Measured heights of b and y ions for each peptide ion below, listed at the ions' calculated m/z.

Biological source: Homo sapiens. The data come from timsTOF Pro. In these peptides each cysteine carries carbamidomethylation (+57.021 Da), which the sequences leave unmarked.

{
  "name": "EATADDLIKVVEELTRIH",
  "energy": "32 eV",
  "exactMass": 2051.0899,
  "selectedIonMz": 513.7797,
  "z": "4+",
  "mz_array": [612.359,716.310,996.547,639.394,526.310,1223.711,897.479,1095.616,768.436,840.470,425.262],
  "intensity_array": [100,83,79,76,61,61,56,54,52,52,46],
  "assignment": ["y10^2","b7","y8","y5","y4","y10","y7","y9","y6","y14^2","y3"]
}

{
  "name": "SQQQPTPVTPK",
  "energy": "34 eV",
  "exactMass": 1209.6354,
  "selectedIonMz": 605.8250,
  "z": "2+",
  "mz_array": [739.435,244.166,345.213,541.334,472.215,642.382,867.493,995.552],
  "intensity_array": [100,98,81,64,60,32,20,15],
  "assignment": ["y7","y2","y3","y5","b4","y6","y8","y9"]
}

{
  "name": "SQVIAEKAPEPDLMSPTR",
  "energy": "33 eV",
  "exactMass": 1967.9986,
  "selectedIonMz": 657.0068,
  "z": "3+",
  "mz_array": [877.461,373.219,771.385,571.779,216.098,756.425,607.298,315.166,1213.588,827.927,916.456,527.282,628.330,827.462,819.403,591.292,1053.557,1142.551],
  "intensity_array": [100,53,46,45,44,44,42,38,38,31,30,30,29,29,25,17,16,14],
  "assignment": ["y16^2","y3","y14^2","y10^2","b2","b7","y11^2","b3","y11","y15^2","y8","b10^2","b6","b8","y7","y5","b10","y10"]
}

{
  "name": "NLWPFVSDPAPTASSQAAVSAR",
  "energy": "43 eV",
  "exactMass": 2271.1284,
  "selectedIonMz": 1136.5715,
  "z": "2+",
  "mz_array": [789.421,1145.591,658.335,414.214,757.403,574.331,1127.552,1515.740,947.490,959.462,1313.681],
  "intensity_array": [100,98,95,81,69,67,60,59,49,36,24],
  "assignment": ["y8","y12","b5","b3","b6","y6","b10","y16","y10","b8","y14"]
}

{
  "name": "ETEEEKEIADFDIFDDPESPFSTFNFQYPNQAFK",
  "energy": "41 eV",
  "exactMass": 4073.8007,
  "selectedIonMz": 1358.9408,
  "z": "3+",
  "mz_array": [704.373,906.397,1075.005,1142.563,1336.574,875.363,1403.674,867.436,918.441,1549.690,988.447,1059.484],
  "intensity_array": [100,92,77,66,64,53,53,50,50,34,31,31],
  "assignment": ["y6","b15^2","y18^2","y9","b23^2","b7","y11","y7","y15^2","b13","b8","b9"]
}